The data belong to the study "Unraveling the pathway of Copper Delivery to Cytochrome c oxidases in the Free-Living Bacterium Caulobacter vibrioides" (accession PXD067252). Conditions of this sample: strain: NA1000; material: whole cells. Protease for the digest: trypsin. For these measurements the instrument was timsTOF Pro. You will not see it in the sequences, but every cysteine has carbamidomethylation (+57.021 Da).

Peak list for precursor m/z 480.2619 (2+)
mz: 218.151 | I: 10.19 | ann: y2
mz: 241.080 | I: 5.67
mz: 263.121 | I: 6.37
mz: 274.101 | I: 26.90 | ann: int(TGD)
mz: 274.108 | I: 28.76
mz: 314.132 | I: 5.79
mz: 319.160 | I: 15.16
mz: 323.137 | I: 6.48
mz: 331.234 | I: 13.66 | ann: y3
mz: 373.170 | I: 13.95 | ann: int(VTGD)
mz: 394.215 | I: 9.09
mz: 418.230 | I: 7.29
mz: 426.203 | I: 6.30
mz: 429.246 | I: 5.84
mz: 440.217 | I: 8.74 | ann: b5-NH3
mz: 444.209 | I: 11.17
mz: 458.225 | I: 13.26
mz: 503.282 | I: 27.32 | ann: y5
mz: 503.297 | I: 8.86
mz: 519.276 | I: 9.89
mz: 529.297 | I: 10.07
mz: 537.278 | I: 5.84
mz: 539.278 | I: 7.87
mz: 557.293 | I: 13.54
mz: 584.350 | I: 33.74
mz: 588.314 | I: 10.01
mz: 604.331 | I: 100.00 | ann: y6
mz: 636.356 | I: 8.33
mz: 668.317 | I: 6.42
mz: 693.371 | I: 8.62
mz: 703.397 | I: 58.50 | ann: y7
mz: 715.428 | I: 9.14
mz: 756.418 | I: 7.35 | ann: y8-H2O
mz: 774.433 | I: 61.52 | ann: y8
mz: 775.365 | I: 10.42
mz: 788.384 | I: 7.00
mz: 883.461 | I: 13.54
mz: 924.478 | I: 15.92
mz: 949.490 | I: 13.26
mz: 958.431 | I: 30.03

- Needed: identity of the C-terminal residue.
  K (lysine).

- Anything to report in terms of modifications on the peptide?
  None.

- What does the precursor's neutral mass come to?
  Take the m/z, subtract 1.00728, multiply what remains by 2, and you get 958.509 Da.

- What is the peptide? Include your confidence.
  GQAVTGDIAK
Reliability: 99%

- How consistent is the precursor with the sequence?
  Theoretical m/z = 480.2615, thus error = +0.9 ppm.

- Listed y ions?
  y2, y3, y5, y6, y7 and y8.

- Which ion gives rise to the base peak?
  The m/z 604.331 peak is y6, meaning the last 6 residues (TGDIAK), charge 1+.

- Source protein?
  DegP/HtrA-family serine protease (CCNA_01341, A0A0H3C696), residues 281 to 290.